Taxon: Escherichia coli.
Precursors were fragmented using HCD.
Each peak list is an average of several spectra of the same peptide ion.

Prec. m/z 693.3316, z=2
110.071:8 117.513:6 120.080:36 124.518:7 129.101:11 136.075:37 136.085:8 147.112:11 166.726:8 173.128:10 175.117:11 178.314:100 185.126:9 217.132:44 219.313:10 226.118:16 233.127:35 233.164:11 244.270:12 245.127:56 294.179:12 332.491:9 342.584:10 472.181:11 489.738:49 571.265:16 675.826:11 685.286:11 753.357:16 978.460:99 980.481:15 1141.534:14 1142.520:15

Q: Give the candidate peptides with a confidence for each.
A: FPYPQMDVNFK
Posterior probability: 0.99
Lower-ranked matches: none in contention

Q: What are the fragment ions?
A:
m/z 147.11: y1
m/z 294.18: y2
m/z 753.36: y6
m/z 489.74: y8^2+
m/z 1141.53: y9
m/z 571.27: y9^2+
m/z 245.13: b2
m/z 129.10: y1-H2O
m/z 217.13: a2
m/z 226.12: int(PQ)
m/z 472.18: int(PQMD)
m/z 685.29: int(PQMDVN)
m/z 120.08: F immonium
m/z 136.08: Y immonium
m/z 1142.52: y9 iso1

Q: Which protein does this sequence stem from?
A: Small-conductance mechanosensitive channel (mscS, P0C0S1), residues 268 to 278.